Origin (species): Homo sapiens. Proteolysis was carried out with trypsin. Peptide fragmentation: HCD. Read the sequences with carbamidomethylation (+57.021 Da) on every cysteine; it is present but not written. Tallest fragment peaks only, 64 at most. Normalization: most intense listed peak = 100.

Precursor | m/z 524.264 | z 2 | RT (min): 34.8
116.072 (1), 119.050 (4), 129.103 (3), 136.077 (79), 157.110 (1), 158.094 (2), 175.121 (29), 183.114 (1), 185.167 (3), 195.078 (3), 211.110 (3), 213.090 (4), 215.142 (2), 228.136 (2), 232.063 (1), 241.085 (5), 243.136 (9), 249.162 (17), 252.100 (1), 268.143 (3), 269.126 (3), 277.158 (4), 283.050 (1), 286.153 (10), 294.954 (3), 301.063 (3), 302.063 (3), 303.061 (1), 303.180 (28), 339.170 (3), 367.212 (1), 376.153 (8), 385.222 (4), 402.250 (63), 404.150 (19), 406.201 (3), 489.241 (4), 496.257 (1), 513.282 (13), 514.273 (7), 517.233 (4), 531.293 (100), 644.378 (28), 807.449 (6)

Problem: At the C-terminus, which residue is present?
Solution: Arginine, written R.

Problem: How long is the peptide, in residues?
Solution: Number of residues: 8.

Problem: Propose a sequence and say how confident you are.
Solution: [Gln->pyro-Glu]-QEYLEVQR, secure, 99%

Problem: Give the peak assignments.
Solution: 175.121: y1, 303.180: y2, 402.250: y3, 531.293: y4, 644.378: y5, 807.449: y6, 241.085: b2, 404.150: b3, 517.233: b4, 157.110: y1-H2O, 158.094: y1-NH3, 286.153: y2-NH3, 385.222: y3-NH3, 513.282: y4-H2O, 514.273: y4-NH3, 213.090: a2, 376.153: a3, 489.241: a4, 215.142: LE-CO internal, 228.136: VQ internal, 243.136: LE internal, 249.162: YL-CO internal, 277.158: YL internal, 406.201: EYL internal, 136.077: Y immonium

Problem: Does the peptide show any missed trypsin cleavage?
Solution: None present.

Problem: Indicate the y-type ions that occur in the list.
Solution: y1, y2, y3, y4, y5 and y6.